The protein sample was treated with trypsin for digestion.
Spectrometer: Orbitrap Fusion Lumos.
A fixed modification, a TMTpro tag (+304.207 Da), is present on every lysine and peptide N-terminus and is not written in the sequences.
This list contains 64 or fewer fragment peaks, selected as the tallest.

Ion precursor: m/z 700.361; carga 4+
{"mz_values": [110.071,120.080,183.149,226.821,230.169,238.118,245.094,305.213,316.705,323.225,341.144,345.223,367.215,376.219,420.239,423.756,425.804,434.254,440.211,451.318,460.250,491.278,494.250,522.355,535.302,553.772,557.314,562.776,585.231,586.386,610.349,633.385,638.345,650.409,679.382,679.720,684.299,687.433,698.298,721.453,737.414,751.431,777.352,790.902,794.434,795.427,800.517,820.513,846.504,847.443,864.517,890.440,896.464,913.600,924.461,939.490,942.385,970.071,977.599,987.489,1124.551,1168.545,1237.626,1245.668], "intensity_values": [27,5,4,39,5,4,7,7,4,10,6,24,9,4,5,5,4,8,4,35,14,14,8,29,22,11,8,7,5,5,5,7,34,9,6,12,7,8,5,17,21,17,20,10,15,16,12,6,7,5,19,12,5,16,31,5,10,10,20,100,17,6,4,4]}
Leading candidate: ETPYEPM[+15.9949]PENVEEIVAQAK
Assignment confidence: 90%
Modifications: oxidation on M7
Elemental formula: C111[13C]14H198N24[15N]4O41S
Share of listed intensity explained: 27%
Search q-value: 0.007
Precursor neutral mass: 2797.415 Da
Ion assignments: y(1) (451.318); y(2) (522.355); y(3) (650.409); y(4) (721.453); y(5) (820.513); b(1) (434.254); b(2) (535.302); b(4) (795.427); b(5) (924.461); b(7) (1168.545); y(3)-NH3 (633.385); a(5) (896.464); int PEN (341.144); int PENV (440.211); int PM[+15.9949]PEN (585.231); int PM[+15.9949]PENV (684.299); int PENVEE (698.298); tag ion (305.213)
Likely also present: M[+15.9949]VVTLIHPIAMDDGLR, 3+, precursor 701.05. Ions: y(3) (345.223); y(4) (460.250); b(4) (751.431); y(7) (777.352); b(5) (864.517); y(8) (890.440); b(6) (977.599); y(9) (987.489); y(10) (1124.551); y(11) (1237.626)